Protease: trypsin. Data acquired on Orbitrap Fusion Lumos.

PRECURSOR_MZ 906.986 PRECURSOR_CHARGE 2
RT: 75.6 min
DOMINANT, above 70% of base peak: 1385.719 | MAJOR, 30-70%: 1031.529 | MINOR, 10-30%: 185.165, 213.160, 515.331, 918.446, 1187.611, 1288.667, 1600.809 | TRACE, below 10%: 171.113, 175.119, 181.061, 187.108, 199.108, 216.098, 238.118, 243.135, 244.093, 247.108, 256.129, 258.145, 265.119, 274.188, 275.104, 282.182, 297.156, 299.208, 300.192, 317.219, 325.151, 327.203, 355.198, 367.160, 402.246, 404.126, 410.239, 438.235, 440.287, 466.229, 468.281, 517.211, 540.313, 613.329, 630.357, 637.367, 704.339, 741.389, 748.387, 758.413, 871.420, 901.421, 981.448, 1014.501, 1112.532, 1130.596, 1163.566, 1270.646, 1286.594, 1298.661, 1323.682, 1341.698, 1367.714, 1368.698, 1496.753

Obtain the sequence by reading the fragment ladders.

For the precursor at m/z 906.986 in charge state 2+, the neutral mass is 1811.957 Da.

y series, C-terminal residue first, counted from water plus a proton (19.018):
y1 175.119: +156.101 = R
y2 274.188: +99.069 = V
y3 402.246: +128.058 = Q
y4 515.331: +113.085 = L/I
y5 630.357: +115.026 = D
y6 758.413: +128.056 = Q
y7 918.446: +160.033 = C(+57.02)
y8 1031.529: +113.083 = L/I
y9 1130.596: +99.067 = V
y10 1187.611: +57.015 = G
y11 1288.667: +101.056 = T
y12 1385.719: +97.052 = P
y14 1600.809: +215.090 = a gap consistent with N + T, or Q + S
What is left from the last y ion to MH+: 212.16 = a gap consistent with L/I + V

b ions: N-terminus first, starting mass one proton (1.007):
b2 213.160: +212.153 = a gap consistent with L/I + V
b3 300.192: +87.032 = S

Joining the ladders at b 300.192 and y 1385.719: 128.06 = Q

That gives [212.153 Da]SQPTGVLC(+57.02)QDLQVR; these steps do not settle the rest. L is written for L/I.

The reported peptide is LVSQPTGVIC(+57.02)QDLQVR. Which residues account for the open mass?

LV weighs 212.152, for the gap of 212.153.
Whole peptide: calculated 1811.956 Da, measured 1811.957.

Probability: 99%
Fragment assignments:
171.113,internal PT-CO
175.119,y1
185.165,a2
187.108,internal VS
199.108,internal PT
213.160,b2
216.098,internal SQ
238.118,internal PTG-H2O
244.093,internal QD
256.129,internal PTG
258.145,internal TGV
274.188,y2
282.182,b3-H2O
300.192,b3
355.198,internal PTGV
402.246,y3
404.126,internal C(+57.02)QD
410.239,b4-H2O
468.281,internal PTGVI
515.331,y4
517.211,internal IC(+57.02)QD
613.329,y5-NH3
630.357,y5
741.389,y6-NH3
748.387,y13-H2O++
758.413,y6
901.421,y7-NH3
918.446,y7
1014.501,y8-NH3
1031.529,y8
1130.596,y9
1187.611,y10
1270.646,y11-H2O
1288.667,y11
1367.714,y12-H2O
1368.698,y12-NH3
1385.719,y12
1496.753,y13-NH3
1600.809,y14